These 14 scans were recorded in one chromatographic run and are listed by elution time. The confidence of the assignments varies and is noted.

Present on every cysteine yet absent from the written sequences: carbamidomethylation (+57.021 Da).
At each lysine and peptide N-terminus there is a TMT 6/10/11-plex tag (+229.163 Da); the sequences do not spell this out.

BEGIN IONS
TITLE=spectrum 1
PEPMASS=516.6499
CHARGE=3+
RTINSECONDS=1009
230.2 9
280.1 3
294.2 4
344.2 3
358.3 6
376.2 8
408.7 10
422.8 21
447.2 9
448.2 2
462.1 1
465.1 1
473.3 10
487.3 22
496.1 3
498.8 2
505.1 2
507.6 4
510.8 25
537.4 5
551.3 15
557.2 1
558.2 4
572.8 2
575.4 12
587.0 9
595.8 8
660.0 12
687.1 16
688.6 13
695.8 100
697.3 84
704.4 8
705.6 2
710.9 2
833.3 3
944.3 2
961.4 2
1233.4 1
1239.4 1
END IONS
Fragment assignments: y1 (376.2); y2 (447.2); y3 (575.4); y4 (704.4); y5 (833.3); y6 (961.4); b1++ (294.2); b3++ (422.8); b4++ (487.3); b5++ (551.3); b6++ (587.0); y3-NH3 (558.2); b2-H2O (697.3); prec-H2O+++ (510.8); y2 13C (448.2)
Assignment: KQEEQAK
Certainty: 99%
Not ruled out: none in contention
Formula: C59[13C]12H121N14[15N]3O20; Error: -0.6 ppm; Bond coverage: 6 of 6; Measured neutral mass: 1546.928 Da

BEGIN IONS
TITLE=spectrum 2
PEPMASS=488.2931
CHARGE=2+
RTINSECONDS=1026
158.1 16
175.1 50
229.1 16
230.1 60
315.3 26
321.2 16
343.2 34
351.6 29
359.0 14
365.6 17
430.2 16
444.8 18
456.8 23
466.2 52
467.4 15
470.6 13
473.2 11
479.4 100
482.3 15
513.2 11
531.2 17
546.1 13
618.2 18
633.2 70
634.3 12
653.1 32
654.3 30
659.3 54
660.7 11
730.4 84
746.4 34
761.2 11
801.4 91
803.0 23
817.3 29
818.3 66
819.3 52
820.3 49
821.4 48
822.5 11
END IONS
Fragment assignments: y1 (175.1); y5 (546.1); y6 (633.2); b1 (343.2); b2 (430.2); b3 (531.2); b4 (659.3); b5 (730.4); b6 (801.4); y1-NH3 (158.1); y2-NH3 (229.1); b3-H2O (513.2); a1 (315.3); prec-H2O++ (479.4); y6 13C (634.3)
Assignment: LSTQAAR
Certainty: 99%
Not ruled out: none in contention
Formula: C38[13C]4H75N12[15N]O13; Error: +0.5 ppm; Bond coverage: 6 of 6; Measured neutral mass: 974.572 Da

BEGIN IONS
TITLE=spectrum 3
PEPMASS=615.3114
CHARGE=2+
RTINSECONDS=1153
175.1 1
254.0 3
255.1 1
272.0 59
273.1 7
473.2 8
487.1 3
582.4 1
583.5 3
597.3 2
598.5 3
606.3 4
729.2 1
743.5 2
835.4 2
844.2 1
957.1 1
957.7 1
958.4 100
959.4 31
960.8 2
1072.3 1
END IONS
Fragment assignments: y1 (175.1); y2 (272.0); b2 (487.1); b6 (958.4); y2-H2O (254.0); prec-H2O++ (606.3); b6 13C (959.4)
Assignment: QEMPQDPR
Certainty: 90%
Not ruled out: none in contention
Formula: C48[13C]4H85N14[15N]O17S; Error: +0.8 ppm; Bond coverage: 3 of 7; Measured neutral mass: 1228.608 Da

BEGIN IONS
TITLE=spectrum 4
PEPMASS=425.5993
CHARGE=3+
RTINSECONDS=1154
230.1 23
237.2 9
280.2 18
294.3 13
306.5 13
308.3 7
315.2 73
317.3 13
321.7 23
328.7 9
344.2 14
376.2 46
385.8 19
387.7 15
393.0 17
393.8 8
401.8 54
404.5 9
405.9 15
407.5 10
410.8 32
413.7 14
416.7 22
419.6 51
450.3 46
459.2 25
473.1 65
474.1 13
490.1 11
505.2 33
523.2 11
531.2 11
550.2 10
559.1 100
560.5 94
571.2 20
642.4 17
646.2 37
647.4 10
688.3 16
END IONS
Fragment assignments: y1 (376.2); y2 (505.2); y5++ (401.8); b2 (473.1); b2++ (237.2); b5++ (385.8); b6++ (450.3); prec-H2O+++ (419.6); b2 13C (474.1)
Assignment: SRSLPEK
Certainty: 25%
Not ruled out: TTVDRPK (15%)
More than one peptide fits the precursor and some of the fragments.
Measured neutral mass: 1273.776 Da

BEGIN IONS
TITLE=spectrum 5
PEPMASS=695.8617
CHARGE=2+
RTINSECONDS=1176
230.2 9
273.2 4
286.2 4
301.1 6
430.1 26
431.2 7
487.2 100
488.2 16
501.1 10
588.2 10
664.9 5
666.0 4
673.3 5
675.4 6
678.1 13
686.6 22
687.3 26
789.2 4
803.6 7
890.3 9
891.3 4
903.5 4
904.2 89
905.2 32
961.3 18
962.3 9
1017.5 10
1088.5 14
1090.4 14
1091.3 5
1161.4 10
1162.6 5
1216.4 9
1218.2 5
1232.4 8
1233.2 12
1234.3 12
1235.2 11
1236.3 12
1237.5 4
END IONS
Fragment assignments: y5 (487.2); y9 (890.3); y10 (961.3); y11 (1090.4); b1 (301.1); b2 (430.1); b3 (501.1); b4 (588.2); b5 (675.4); b6 (789.2); b7 (904.2); b8 (1017.5); b9 (1088.5); b11 (1216.4); a1 (273.2); prec-H2O++ (686.6); b2 13C (431.2); y5 13C (488.2); y9 13C (891.3); b7 13C (905.2); y10 13C (962.3); y11 13C (1091.3)
Assignment: AEASSNDIAGAR
Certainty: 99%
Not ruled out: none in contention
Formula: C53[13C]4H96N17[15N]O22; Error: +2.7 ppm; Bond coverage: 10 of 11; Measured neutral mass: 1389.709 Da

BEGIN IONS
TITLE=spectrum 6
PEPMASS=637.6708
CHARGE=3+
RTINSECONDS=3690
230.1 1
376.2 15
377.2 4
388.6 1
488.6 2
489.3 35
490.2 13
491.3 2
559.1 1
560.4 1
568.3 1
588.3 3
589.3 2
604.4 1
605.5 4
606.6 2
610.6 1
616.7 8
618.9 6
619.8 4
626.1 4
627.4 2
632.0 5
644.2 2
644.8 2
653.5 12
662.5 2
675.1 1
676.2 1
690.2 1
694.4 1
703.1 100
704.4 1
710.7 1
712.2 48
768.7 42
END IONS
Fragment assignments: y1 (376.2); y2 (489.3); b9++ (618.9); b11++ (712.2); b12++ (768.7); b11-H2O++ (703.1); y10-H2O++ or b10-H2O++ (653.5); y1 13C (377.2); y2 13C (490.2)
Assignment: NDETESTETSVLK
Certainty: 90%
Not ruled out: none in contention
Formula: C74[13C]8H137N17[15N]2O32; Error: +1.0 ppm; Bond coverage: 3 of 12; Measured neutral mass: 1909.991 Da

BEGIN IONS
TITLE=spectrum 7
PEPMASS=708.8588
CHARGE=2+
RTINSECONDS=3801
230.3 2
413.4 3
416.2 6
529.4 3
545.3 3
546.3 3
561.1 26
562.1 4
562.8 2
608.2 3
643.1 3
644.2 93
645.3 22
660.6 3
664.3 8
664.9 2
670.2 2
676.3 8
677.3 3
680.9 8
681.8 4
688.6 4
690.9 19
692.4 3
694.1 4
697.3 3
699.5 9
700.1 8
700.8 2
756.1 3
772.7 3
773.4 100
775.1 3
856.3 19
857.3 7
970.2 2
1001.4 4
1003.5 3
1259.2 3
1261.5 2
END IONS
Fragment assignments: y5 (561.1); y6 (676.3); y7 (773.4); y9 (1001.4); b1 (416.2); b2 (529.4); b3 (644.2); b5 (856.3); b6 (970.2); y7-NH3 (756.1); prec-H2O++ (699.5); y5 13C (562.1); b3 13C (645.3); y6 13C (677.3); b5 13C (857.3)
Assignment: WLDPDNSANR
Certainty: 99%
Not ruled out: none in contention
Formula: C58[13C]4H94N17[15N]O20; Error: +2.4 ppm; Bond coverage: 6 of 9; Measured neutral mass: 1415.703 Da

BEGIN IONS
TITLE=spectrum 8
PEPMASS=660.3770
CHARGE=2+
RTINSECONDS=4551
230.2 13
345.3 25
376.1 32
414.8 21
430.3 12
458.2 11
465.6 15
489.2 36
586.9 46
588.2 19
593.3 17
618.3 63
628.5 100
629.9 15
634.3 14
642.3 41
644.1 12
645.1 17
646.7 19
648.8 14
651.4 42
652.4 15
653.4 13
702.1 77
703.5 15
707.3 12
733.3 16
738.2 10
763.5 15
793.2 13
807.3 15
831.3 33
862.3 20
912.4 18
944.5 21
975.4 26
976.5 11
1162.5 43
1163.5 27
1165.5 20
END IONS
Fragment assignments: y1 (376.1); y2 (489.2); y3 (618.3); y4 (733.3); y5 (862.3); y6 (975.4); b2 (458.2); b4 (702.1); b5 (831.3); b6 (944.5); a2 (430.3); prec-H2O++ (651.4); y6 13C (976.5)
Assignment: DIEDEIK
Certainty: 95%
Not ruled out: none in contention
Formula: C52[13C]8H100N10[15N]2O20; Error: +0.6 ppm; Bond coverage: 6 of 6; Measured neutral mass: 1318.739 Da

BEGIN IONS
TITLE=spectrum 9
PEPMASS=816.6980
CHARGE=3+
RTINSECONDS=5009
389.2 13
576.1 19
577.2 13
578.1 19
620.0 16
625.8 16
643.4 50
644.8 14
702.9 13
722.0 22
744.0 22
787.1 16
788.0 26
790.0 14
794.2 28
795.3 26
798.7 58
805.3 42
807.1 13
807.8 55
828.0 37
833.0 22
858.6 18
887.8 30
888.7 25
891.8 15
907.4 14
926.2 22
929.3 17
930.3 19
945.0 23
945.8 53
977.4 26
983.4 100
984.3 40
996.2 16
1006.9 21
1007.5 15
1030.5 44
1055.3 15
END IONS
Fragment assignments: y3 (389.2); y7 (794.2); b11++ (828.0); b13++ (891.8)
Assignment: CEQGEYWDNNEGANYTLR
Certainty: 75%
Not ruled out: none in contention
Measured neutral mass: 2447.072 Da

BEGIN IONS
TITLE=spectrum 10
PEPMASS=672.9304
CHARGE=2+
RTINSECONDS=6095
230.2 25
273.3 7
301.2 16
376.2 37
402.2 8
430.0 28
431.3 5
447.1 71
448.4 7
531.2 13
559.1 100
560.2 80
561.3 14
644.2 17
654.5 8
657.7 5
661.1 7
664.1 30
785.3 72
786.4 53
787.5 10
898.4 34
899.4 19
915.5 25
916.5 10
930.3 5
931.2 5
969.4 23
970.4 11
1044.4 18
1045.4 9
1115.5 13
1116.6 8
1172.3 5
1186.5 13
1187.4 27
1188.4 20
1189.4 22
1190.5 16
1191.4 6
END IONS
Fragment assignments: y1 (376.2); y2 (447.1); y5 (786.4); y6 (915.5); y7 (1044.4); b1 (301.2); b2 (430.0); b3 (559.1); b5 (785.3); b6 (898.4); b7 (969.4); a2 (402.2); a3 (531.2); a4 (644.2); prec-H2O++ (664.1); y5 13C (787.5); b6 13C (899.4); y6 13C (916.5); b7 13C (970.4); y7 13C (1045.4)
Assignment: AEEIIIAK
Certainty: 85%
Not ruled out: none in contention
Formula: C56[13C]8H111N11[15N]2O17; Error: +2.4 ppm; Bond coverage: 6 of 7; Measured neutral mass: 1343.846 Da

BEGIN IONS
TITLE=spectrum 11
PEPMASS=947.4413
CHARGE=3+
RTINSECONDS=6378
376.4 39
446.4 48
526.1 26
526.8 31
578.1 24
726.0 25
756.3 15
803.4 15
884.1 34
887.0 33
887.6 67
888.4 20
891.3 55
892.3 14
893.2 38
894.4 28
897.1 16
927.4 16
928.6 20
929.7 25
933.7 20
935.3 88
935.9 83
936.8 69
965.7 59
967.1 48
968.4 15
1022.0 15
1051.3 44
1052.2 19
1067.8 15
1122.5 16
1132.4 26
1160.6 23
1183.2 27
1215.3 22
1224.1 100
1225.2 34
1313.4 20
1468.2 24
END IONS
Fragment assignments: y1 (376.4); y3 (578.1); y5 (893.2); b5 (803.4); b16++ (1067.8); b17++ (1132.4); b19-H2O++ (1224.1); y5 13C (894.4)
Assignment: EEEGESTM[Oxidation]ESLSETYWETTK
Certainty: 60%
Not ruled out: none in contention
Measured neutral mass: 2839.302 Da

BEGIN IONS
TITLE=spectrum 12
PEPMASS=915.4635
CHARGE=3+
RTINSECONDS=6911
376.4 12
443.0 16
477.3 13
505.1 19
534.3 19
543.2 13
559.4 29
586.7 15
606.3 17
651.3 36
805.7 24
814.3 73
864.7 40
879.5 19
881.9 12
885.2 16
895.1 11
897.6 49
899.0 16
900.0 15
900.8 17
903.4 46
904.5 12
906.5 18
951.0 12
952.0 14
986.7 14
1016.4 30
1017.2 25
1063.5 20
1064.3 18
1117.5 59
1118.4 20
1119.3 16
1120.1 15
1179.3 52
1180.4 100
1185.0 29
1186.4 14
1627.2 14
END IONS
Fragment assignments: y1 (376.4); y2 (477.3); y8 (1186.4); y12++ (814.3); y13++ (864.7); b7 (903.4); b8 (1016.4); b9 (1117.5); b9++ (559.4); b20++ (1185.0); y3-H2O (606.3); b7 13C (904.5); b9 13C (1118.4)
Assignment: LSSDATVLTPNTESSCDLM[Oxidation]TK
Certainty: 90%
Not ruled out: none in contention
Formula: C108[13C]8H196N26[15N]2O43S2; Error: +0.9 ppm; Bond coverage: 6 of 20; Measured neutral mass: 2743.369 Da

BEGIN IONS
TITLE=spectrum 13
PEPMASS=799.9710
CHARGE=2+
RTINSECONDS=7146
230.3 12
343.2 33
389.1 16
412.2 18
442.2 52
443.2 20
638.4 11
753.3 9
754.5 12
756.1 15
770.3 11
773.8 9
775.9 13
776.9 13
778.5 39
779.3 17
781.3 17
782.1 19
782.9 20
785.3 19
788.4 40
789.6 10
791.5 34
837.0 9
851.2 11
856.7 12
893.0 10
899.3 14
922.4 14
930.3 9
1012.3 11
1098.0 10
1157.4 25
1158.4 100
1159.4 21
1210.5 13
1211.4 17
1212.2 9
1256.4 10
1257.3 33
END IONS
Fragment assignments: -
Assignment: not identified
Measured neutral mass: 1597.927 Da

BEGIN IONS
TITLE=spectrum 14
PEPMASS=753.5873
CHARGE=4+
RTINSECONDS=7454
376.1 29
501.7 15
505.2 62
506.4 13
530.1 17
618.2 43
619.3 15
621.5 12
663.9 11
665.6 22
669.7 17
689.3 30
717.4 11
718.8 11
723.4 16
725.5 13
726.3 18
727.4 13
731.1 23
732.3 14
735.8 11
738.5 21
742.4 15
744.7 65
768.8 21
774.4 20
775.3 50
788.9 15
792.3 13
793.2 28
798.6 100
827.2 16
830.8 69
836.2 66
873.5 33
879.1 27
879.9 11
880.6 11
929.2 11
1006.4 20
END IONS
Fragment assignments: -
Assignment: unidentified
Measured neutral mass: 3010.320 Da

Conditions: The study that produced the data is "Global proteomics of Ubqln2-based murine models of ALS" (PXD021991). Organisms in this study: Homo sapiens and Mus musculus. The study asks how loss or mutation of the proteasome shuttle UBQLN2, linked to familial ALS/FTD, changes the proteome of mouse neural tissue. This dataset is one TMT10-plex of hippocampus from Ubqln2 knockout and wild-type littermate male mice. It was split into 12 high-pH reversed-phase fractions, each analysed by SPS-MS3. Experimental condition: material: hippocampus; tmt channels: Ubqln2 knockout and wild type littermates mixed; method: TMT10-plex SPS-MS3, Orbitrap Fusion; fraction: 5. The peptides result from digestion with trypsin. Ions fragmented via CID. The fragment scans are low resolution (about ±0.5 m/z).